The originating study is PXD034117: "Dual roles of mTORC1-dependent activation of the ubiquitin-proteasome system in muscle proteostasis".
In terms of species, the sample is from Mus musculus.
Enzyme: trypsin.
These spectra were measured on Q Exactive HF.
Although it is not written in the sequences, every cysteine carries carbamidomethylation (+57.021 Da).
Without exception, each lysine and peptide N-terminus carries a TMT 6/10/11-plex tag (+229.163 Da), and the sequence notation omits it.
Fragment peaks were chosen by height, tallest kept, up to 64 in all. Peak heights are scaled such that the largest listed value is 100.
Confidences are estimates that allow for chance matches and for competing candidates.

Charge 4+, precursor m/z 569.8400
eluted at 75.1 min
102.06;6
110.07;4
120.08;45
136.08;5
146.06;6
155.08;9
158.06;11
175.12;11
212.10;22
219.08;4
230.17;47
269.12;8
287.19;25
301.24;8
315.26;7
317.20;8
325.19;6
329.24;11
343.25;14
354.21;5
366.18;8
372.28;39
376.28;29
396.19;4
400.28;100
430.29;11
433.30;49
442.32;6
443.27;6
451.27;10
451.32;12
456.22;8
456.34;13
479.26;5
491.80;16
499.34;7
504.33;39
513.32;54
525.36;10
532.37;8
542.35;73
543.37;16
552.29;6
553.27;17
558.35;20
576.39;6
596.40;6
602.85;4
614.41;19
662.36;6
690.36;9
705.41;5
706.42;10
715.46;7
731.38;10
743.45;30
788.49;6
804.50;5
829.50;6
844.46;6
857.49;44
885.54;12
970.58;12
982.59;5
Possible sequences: {"ILSAENIPNLPPGGGLAGK": "99%"}
Monoisotopic mass: 2275.3306 Da; Matched intensity: 43%; Bond coverage: 13 of 18; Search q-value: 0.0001; From protein: Protein phosphatase 1B (Ppm1b, P36993); Species: Mus musculus; Order taken from the database: P8-L10, G13-L16
What each peak is: {"immonium E": 102.06, "internal-PGG": 212.10, "intact tag": 230.17, "internal-PGGG": 269.12, "a1": 315.26, "internal-NIP": 325.19, "b1": 343.25, "internal-PPGGG": 366.18, "y1": 376.28, "y2": 433.30, "y8++": 443.27, "b2": 456.34, "internal-PPGGGL": 479.26, "y9++": 491.80, "y3": 504.33, "b3-H2O": 525.36, "b3": 543.37, "b4-H2O": 596.40, "b4": 614.41, "a5": 715.46, "b5": 743.45, "y7": 788.49, "a6": 829.50, "b6": 857.49, "y8": 885.54, "b7": 970.58, "y9": 982.59}